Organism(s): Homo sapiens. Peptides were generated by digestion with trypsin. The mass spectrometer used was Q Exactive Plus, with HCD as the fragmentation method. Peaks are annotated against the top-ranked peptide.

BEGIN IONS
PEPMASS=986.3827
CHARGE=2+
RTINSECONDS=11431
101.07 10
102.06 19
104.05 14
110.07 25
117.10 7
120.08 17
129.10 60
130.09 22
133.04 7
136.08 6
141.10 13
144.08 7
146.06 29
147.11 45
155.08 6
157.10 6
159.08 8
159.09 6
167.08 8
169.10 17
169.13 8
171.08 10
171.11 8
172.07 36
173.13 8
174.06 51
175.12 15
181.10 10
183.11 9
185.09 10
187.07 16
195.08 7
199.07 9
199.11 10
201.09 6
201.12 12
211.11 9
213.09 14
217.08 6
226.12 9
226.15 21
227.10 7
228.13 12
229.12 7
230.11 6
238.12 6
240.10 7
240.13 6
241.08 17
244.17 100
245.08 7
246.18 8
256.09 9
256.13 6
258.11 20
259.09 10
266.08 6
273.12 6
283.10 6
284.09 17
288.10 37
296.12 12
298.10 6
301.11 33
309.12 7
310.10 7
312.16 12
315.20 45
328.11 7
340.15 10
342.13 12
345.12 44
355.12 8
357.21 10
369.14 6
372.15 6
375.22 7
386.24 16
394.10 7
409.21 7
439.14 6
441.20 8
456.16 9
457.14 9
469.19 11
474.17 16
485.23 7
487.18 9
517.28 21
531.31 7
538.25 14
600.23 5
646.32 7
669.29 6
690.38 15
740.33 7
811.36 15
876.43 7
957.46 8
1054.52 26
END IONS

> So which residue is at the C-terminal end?
Lysine (K).

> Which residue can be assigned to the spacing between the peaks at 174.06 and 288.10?
The peaks are 114.04 apart, matching asparagine (N) with residue mass 114.04.

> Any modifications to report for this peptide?
Yes, specifically acetylation on the N-terminus, carbamidomethylation on C7 and phosphorylation on T9.

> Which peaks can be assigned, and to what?
102.06 E immonium | 104.05 M immonium | 129.10 y1-H2O | 130.09 y1-NH3 | 133.04 C(cam) immonium | 146.06 a1 | 147.11 y1 | 174.06 b1 | 226.15 y2-H2O | 240.10 GEA-H2O internal | 240.13 AAP internal | 244.17 y2 | 258.11 GEA internal | 283.10 NGE-H2O internal | 288.10 b2 | 301.11 NGE internal | 315.20 y3 | 345.12 b3 | 372.15 NGEA internal | 386.24 y4 | 394.10 PT[Phospho]D internal | 456.16 b4-H2O | 457.14 b4-NH3 | 474.17 b4 | 517.28 y5 | 646.32 y6 | 957.46 y9-H3PO4 | 1054.52 y10-H3PO4

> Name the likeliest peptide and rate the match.
[Acetyl]-MNGEADC[Carbamidomethyl]PT[Phospho]DLEMAAPK [high]

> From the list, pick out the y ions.
y1, y2, y3, y4, y5 and y6.